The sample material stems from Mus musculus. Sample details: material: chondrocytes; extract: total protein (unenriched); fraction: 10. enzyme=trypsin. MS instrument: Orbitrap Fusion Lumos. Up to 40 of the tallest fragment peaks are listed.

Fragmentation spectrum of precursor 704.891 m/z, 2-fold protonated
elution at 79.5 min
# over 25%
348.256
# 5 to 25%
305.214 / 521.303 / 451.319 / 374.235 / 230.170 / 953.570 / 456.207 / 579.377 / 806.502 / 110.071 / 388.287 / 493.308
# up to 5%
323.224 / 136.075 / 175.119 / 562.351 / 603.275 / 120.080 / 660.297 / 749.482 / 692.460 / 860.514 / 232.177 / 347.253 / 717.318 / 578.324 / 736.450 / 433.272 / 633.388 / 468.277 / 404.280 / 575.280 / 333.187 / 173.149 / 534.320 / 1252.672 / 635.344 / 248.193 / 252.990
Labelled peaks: y1 = 451.32, y2 = 579.38, y3 = 692.46, y4 = 749.48, y5 = 806.50, y6 = 953.57, b1 = 456.21, b2 = 603.28, b3 = 660.30, b4 = 717.32, y2-NH3 = 562.35, a2 = 575.28, Imm-F = 120.08, cleaved tag = 305.21
Ranking:
  [+304.2071]-C[+47.9847]FGGLQK[+304.2071] | fairly high
Calculated monoisotopic mass: 1407.7677 Da
Bonds covered: 6 of 6
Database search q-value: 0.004
Source protein: S-formylglutathione hydrolase (Esd, Q9R0P3)
Residues whose order the peaks leave open: none